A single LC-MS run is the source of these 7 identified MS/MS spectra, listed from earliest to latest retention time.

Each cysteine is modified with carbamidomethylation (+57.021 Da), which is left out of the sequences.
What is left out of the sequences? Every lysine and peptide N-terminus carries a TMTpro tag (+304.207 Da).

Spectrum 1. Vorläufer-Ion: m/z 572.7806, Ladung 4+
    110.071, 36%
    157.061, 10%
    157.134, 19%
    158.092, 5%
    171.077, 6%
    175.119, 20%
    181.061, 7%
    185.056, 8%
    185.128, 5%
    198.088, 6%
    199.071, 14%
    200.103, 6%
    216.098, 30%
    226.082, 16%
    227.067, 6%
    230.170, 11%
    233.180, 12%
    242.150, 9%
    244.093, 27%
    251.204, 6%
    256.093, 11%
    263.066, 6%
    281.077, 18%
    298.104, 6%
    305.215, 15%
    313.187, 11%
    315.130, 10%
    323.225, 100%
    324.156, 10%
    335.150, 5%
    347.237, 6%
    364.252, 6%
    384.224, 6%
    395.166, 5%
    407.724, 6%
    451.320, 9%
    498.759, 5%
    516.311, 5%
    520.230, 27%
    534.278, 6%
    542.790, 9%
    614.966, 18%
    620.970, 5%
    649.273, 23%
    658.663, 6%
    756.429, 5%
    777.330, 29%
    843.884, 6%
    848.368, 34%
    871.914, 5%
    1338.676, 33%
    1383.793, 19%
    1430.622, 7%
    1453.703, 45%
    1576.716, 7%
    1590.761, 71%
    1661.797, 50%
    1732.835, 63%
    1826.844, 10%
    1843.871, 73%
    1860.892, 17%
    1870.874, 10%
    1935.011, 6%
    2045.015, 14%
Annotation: 110.071 is imm. H | 848.368 is y7 | 777.330 is y6 | 520.230 is y4 | 649.273 is y5 | 175.119 is y1 | 305.215 is cleaved tag | 335.150 is y2 | 158.092 is y1-NH3
Proposed sequence: NEAIQAAHDSVAQEGQCR
Posterior probability: 90%
Runners-up: none in contention
Chemical formula: C86[13C]7H151N29[15N]2O34S
Error: -0.1 ppm
Bonds covered: 6 of 17
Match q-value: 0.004
Protein's organism: Rattus norvegicus

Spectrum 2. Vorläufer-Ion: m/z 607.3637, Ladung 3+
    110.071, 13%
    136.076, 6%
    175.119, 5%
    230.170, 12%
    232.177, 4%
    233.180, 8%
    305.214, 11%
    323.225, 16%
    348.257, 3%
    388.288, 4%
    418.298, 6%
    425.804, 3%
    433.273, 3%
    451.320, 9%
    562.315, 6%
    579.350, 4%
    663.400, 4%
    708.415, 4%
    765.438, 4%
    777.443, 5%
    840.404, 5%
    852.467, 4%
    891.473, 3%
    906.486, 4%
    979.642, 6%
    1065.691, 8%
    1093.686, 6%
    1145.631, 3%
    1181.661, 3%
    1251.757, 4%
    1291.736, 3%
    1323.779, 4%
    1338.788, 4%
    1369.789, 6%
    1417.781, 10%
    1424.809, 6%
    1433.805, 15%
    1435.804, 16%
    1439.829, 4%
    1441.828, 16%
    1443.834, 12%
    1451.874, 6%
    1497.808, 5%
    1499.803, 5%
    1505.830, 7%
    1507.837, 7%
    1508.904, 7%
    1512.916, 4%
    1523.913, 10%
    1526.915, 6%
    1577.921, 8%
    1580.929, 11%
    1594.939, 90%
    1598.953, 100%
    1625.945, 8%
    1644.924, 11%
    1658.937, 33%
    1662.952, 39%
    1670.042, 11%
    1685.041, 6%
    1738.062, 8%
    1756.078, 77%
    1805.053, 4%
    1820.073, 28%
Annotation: 1820.073 is precursor | 305.214 is cleaved tag | 451.320 is y1 | 1065.691 is a4 | 1093.686 is b4 | 418.298 is b1 | 979.642 is b3 | 777.443 is y4-CH4SO | 906.486 is y5-CH4SO | 1338.788 is y6-CH4SO | 663.400 is y3-CH4SO | 425.804 is b2^2
Proposed sequence: LKENM(+15.99)EK
Posterior probability: 85%
Runners-up: IKENM(+15.99)EK (5%)
The sequence fits with Ile and with Leu.
Chemical formula: C61[13C]21H141N13[15N]6O23S
Error: -0.1 ppm
Bonds covered: 5 of 6
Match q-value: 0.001
Probable co-eluting peptide: QEYDESGPSIVHR [z=3] - 175.119 is y1 | 562.315 is b2 | 708.415 is y6 | 765.438 is y7 | 840.404 is b4 | 852.467 is y8

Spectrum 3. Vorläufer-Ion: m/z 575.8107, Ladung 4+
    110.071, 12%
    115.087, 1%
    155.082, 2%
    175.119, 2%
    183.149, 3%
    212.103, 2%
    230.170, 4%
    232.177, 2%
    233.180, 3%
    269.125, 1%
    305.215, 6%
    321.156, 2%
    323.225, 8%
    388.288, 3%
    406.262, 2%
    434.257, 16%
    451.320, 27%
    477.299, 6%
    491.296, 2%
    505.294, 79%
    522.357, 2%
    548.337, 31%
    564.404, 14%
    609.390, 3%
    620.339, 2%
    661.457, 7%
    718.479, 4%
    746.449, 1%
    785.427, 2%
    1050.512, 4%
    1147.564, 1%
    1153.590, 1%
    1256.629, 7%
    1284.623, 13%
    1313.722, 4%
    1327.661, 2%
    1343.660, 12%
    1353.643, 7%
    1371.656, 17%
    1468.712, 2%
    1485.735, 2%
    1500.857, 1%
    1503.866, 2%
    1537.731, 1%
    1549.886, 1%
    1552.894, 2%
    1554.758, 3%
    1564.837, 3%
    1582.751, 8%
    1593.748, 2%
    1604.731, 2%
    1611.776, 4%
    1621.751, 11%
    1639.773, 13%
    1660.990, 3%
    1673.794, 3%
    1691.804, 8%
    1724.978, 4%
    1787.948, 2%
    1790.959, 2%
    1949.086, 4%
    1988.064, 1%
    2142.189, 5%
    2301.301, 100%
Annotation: 451.320 is y1 | 1371.656 is b8 | 564.404 is y2 | 1639.773 is b11 | 1284.623 is b7 | 1343.660 is a8 | 110.071 is imm. H | 1621.751 is b11-H2O | 1582.751 is b10 | 1256.629 is a7 | 661.457 is y3 | 1353.643 is b8-H2O | 305.215 is cleaved tag | 1611.776 is a11 | 1050.512 is b5 | 718.479 is y4 | 1554.758 is a10 | 620.339 is b2 | 491.296 is b1 | 1468.712 is b9 | 269.125 is PNG internal | 1147.564 is b6
Proposed sequence: WECNRPHSPNGPLK
Posterior probability: 99%
Runners-up: none in contention
Chemical formula: C89[13C]14H160N26[15N]4O27S
Error: -0.2 ppm
Bonds covered: 11 of 13
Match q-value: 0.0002
Protein's organism: Rattus norvegicus

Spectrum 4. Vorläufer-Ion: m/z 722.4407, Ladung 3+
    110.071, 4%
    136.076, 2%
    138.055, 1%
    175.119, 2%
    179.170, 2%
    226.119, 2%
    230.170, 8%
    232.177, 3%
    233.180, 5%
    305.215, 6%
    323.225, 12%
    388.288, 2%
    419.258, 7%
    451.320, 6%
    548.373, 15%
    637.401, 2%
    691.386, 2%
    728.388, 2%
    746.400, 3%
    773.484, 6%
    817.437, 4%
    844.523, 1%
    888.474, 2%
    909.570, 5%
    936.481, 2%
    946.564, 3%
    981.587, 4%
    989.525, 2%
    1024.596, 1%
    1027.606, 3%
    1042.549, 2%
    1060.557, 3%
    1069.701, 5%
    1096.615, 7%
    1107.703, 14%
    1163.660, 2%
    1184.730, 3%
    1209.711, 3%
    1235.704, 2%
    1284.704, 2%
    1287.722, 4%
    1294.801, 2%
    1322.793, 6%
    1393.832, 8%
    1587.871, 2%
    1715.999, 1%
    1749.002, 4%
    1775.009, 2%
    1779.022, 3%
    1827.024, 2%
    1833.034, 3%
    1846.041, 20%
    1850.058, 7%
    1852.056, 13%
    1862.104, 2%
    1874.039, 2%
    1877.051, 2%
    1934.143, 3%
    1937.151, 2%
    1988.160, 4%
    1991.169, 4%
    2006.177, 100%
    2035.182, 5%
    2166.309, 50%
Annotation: 1096.615 is b4 | 305.215 is cleaved tag | 451.320 is y1 | 1069.701 is y3 | 981.587 is b3 | 1184.730 is y4 | 637.401 is y2
Proposed sequence: EKDDKWK
Posterior probability: 90%
Runners-up: none in contention
Chemical formula: C74[13C]28H165N15[15N]8O26
Error: +0.2 ppm
Bonds covered: 4 of 6
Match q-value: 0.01
Protein's organism: Rattus norvegicus

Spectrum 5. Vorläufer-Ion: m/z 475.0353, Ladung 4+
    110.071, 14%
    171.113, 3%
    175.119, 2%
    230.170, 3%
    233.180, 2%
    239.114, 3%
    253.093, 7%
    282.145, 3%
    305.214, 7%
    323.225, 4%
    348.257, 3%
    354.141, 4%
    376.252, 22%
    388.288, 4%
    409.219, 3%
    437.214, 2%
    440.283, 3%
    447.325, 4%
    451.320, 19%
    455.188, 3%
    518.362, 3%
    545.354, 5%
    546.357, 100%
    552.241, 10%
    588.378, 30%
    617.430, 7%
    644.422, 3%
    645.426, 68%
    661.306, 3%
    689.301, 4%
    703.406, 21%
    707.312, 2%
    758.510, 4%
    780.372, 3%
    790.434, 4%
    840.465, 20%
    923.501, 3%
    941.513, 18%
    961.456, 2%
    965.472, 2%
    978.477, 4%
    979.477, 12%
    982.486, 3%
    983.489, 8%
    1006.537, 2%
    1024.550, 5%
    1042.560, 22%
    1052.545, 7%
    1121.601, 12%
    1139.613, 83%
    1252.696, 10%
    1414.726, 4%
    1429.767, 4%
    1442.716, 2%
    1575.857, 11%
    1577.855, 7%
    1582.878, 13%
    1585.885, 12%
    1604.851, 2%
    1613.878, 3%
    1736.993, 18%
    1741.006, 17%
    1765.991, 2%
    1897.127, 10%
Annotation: 546.357 is b2 | 1139.613 is b7 | 645.426 is y3 | 451.320 is y1 | 1121.601 is b7-H2O | 1252.696 is b8 | 1897.127 is precursor | 305.214 is cleaved tag | 758.510 is y4 | 1429.767 is b10-NH3 | 518.362 is a2
Proposed sequence: QIFGQNFIPPK
Posterior probability: 90%
Runners-up: none in contention
Chemical formula: C78[13C]14H143N17[15N]4O21
Error: +0.1 ppm
Bonds covered: 4 of 10
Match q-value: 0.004
Protein's organism: Rattus norvegicus

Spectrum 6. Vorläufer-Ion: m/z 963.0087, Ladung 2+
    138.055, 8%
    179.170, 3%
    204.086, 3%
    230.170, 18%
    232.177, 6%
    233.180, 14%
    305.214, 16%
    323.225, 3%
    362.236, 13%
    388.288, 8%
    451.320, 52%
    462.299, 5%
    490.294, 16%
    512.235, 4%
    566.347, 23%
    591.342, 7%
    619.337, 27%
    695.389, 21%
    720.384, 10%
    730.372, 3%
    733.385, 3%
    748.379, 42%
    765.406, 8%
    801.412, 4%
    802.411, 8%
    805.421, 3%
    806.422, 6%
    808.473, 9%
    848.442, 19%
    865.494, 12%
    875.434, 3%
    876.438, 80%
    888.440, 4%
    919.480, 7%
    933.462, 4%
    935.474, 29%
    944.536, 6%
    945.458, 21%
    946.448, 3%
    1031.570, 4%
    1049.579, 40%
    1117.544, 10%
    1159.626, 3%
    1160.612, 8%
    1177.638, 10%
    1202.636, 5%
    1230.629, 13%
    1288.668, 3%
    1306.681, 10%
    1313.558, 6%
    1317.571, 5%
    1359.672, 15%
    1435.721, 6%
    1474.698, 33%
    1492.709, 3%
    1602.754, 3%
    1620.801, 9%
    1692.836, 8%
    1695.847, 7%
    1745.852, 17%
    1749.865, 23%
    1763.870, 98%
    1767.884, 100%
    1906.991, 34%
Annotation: 876.438 is b5 | 451.320 is y1 | 748.379 is b4 | 1049.579 is y7 | 1474.698 is b11 | 619.337 is b3 | 566.347 is y2 | 695.389 is y3 | 945.458 is b6-H2O | 848.442 is a5 | 305.214 is cleaved tag | 490.294 is b2 | 1359.672 is b10 | 1230.629 is b9 | 362.236 is b1 | 865.494 is y5 | 1117.544 is b8 | 1177.638 is y8 | 720.384 is a4 | 1306.681 is y9 | 808.473 is y4 | 1160.612 is y8-NH3 | 591.342 is a3 | 1435.721 is y10 | 944.536 is y6-H2O | 1202.636 is a9 | 462.299 is a2 | 512.235 is PGLED internal | 1031.570 is y7-H2O | 1288.668 is y9-H2O | 946.448 is b6-NH3 | 1159.626 is y8-H2O | 730.372 is b4-H2O
Proposed sequence: GQEEQSPGLEDK
Posterior probability: 99%
Runners-up: none in contention
Chemical formula: C69[13C]14H135N17[15N]4O30
Error: -0.3 ppm
Bonds covered: 10 of 11
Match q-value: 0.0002
Protein's organism: Rattus norvegicus

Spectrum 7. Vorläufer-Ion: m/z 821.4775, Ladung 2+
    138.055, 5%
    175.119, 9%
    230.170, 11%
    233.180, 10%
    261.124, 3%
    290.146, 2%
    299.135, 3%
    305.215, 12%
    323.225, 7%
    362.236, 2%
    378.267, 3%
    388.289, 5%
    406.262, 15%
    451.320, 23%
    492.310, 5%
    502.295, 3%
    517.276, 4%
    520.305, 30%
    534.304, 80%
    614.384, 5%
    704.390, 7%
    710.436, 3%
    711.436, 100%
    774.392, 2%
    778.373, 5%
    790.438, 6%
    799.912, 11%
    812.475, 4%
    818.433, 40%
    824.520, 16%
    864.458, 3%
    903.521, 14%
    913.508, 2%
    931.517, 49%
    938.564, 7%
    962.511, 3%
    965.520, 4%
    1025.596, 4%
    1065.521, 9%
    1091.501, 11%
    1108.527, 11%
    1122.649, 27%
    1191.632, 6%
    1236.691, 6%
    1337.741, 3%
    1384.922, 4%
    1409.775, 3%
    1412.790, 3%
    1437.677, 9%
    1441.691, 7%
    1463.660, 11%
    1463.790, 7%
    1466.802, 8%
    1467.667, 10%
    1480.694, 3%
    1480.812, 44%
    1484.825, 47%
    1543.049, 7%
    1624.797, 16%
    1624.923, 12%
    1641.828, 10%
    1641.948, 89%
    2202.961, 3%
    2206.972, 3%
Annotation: 711.436 is y3 | 1641.948 is precursor | 931.517 is b6 | 818.433 is b5 | 520.305 is b2 | 1122.649 is y7 | 451.320 is y1 | 824.520 is y4 | 406.262 is b1 | 903.521 is a6 | 305.215 is cleaved tag | 704.390 is b4 | 938.564 is y5 | 790.438 is a5 | 1191.632 is b8 | 1236.691 is y8 | 614.384 is y2 | 492.310 is a2 | 812.475 is precursor-H2O^2 | 1025.596 is y6 | 502.295 is b2-H2O | 299.135 is NPS internal | 378.267 is a1 | 913.508 is b6-H2O
Proposed sequence: TNPSNLPYK
Posterior probability: 99%
Runners-up: none in contention
Chemical formula: C62[13C]14H122N14[15N]4O21
Error: +1.3 ppm
Bonds covered: 8 of 8
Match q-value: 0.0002
Protein's organism: Rattus norvegicus

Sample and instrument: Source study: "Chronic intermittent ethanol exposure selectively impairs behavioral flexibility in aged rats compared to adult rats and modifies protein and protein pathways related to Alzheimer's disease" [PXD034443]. The origin of the sample is Rattus norvegicus. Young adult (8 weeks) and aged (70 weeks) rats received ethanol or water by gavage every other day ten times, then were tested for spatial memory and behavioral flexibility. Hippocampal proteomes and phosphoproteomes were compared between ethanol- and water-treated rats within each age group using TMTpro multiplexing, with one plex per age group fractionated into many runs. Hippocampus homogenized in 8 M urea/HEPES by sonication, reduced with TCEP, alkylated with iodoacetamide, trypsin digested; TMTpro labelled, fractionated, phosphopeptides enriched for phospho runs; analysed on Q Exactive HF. Conditions of this sample: material: hippocampus; time: aged (70 weeks old at start); tmt mix: ethanol gavage and water gavage rats; fraction: 9. Proteolysis was carried out with trypsin. What were the spectra measured on? Q Exactive HF.